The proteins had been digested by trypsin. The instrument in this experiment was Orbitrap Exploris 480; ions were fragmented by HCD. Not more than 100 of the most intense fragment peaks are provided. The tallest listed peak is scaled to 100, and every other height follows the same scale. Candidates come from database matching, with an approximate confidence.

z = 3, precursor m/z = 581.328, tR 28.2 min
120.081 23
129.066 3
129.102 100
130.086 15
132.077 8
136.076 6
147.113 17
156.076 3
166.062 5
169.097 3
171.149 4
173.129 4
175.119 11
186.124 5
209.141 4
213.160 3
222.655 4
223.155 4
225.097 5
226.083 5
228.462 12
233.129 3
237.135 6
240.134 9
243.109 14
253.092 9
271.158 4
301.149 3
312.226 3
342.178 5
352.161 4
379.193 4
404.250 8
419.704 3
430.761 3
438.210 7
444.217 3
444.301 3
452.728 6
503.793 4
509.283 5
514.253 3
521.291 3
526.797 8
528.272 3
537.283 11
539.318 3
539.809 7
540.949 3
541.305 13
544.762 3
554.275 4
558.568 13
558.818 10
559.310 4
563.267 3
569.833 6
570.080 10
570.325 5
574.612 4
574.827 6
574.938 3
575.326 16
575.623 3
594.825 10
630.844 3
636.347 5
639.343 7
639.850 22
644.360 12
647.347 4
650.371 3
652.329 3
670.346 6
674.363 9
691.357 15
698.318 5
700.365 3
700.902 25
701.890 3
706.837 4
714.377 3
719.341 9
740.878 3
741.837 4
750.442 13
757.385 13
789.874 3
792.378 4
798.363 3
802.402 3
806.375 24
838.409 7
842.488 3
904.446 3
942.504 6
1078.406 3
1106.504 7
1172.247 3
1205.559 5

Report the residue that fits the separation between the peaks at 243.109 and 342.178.
Gap 99.069: valine (V), residue mass 99.068.

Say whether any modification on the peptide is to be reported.
None to report.

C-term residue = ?
The residue is lysine (K).

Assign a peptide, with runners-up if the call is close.
NQVLVFVHSRKETGK - 99%

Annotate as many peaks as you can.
{"immonium F": 120.081, "y_1-H2O": 129.102, "y_1-NH3": 130.086, "y_1": 147.113, "b_2-H2O": 225.097, "b_2-NH3": 226.083, "b_2": 243.109, "internal VLV": 312.226, "b_3": 342.178, "y_9^2+": 521.291, "p-H2O^3+": 575.326, "y_10^2+": 594.825, "y_11^2+": 644.360, "y_12^2+": 700.902, "y_13^2+": 750.442, "y_8": 942.504}
Probably co-isolated: GKDHVVSDFSEHGSLK, charge 3, m/z 581.29; its peaks: b_2 186.124, b_3 301.149, y_4 404.250, b_4 438.210, y_5 541.305, b_6 636.347, y_6 670.346, y_7 757.385, y_8 904.446, y_10 1106.504